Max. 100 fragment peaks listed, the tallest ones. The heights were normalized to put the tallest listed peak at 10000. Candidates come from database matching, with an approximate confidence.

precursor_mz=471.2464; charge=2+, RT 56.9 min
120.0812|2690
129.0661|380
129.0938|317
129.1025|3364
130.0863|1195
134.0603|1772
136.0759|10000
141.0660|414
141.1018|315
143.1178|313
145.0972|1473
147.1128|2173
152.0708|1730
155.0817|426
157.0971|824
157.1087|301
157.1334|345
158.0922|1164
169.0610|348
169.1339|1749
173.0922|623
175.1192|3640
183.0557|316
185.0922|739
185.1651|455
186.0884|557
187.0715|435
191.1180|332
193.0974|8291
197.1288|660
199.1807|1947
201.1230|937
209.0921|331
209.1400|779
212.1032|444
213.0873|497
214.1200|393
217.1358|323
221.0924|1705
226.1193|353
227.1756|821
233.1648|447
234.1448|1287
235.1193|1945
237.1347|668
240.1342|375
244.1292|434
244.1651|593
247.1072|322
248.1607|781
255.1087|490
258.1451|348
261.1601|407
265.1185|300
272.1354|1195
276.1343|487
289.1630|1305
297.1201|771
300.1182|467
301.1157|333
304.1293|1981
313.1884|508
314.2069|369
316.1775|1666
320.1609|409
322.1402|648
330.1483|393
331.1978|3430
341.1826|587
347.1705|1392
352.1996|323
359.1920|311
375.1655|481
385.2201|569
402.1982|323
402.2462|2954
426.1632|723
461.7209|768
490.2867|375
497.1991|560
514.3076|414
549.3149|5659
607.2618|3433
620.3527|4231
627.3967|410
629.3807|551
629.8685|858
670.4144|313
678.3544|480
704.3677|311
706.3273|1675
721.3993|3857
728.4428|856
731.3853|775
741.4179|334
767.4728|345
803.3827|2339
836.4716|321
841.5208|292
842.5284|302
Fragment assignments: Imm-F at 120.0812; Imm-Y at 136.0759; int. TA-CO at 145.0972; int. TA-H2O at 155.0817; y1-H2O at 157.1087; y1-NH3 at 158.0922; int. TA at 173.0922; y1 at 175.1192; a2 at 193.0974; b2 at 221.0924; int. FL-CO at 233.1648; int. YT-H2O at 247.1072; int. FL at 261.1601; int. YT at 265.1185; y2-NH3 at 272.1354; y2 at 289.1630; b3-H2O at 304.1293; int. TAF at 320.1609; b3 at 322.1402; y6-H2O++ at 352.1996; b4-H2O at 375.1655; y3-NH3 at 385.2201; y3 at 402.2462; y4 at 549.3149; y5 at 620.3527; y6-NH3 at 704.3677; y6 at 721.3993
Best match: GYTAFLNR (99%)
Formula: C43H64N12O12 | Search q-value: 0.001 | Observed mass: 940.478 Da | Order not shown by the fragments: G1-Y2

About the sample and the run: Sample details: organism: Clostridium kluyveri-dominated enrichment culture; material: cell pellet; medium: mineral medium. The protease here was trypsin. The measurements used Q Exactive as the mass spectrometer and HCD for fragmentation.